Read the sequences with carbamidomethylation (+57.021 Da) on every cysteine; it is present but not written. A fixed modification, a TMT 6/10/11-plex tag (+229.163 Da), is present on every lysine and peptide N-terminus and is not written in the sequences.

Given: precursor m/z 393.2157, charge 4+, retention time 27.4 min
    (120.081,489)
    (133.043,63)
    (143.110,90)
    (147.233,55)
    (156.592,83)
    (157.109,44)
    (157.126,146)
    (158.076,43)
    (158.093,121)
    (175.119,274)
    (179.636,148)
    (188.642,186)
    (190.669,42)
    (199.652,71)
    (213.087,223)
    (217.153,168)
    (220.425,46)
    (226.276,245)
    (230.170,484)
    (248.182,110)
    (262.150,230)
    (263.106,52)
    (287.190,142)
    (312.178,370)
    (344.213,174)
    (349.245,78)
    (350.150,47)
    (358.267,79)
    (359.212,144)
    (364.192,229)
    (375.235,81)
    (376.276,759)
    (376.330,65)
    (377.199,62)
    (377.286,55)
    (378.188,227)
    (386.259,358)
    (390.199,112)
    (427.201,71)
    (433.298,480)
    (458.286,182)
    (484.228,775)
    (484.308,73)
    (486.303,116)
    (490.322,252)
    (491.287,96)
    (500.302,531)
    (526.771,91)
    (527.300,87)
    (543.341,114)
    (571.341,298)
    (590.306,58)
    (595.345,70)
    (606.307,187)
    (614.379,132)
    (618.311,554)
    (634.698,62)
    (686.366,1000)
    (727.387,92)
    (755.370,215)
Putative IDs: {"EVCHPDIGGK": "99%"}
Formula: C62[13C]8H114N16[15N]2O20S | Monoisotopic mass: 1568.8387 Da | Precursor error: -3.2 ppm | Matched intensity: 38% | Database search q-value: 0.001 | Protein match: Anoctamin-6 (ANO6, Q4KMQ2) | Protein positions: 335-344 | Measured neutral mass: 1568.834 Da
Explained peaks: 376.276 (y1) | 188.642 (y1^2) | 433.298 (y2) | 217.153 (y2^2) | 490.322 (y3) | 359.212 (b1) | 458.286 (b2) | 618.311 (b3) | 755.370 (b4) | 378.188 (b4^2) | 484.228 (b6^2) | 358.267 (y1-H2O) | 133.043 (imm(C(cam))) | 230.170 (whole tag)

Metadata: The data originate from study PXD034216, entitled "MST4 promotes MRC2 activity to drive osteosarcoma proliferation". Sample organism: Homo sapiens. The protease here was trypsin. For these measurements the instrument was Orbitrap Fusion and fragmentation was done by HCD.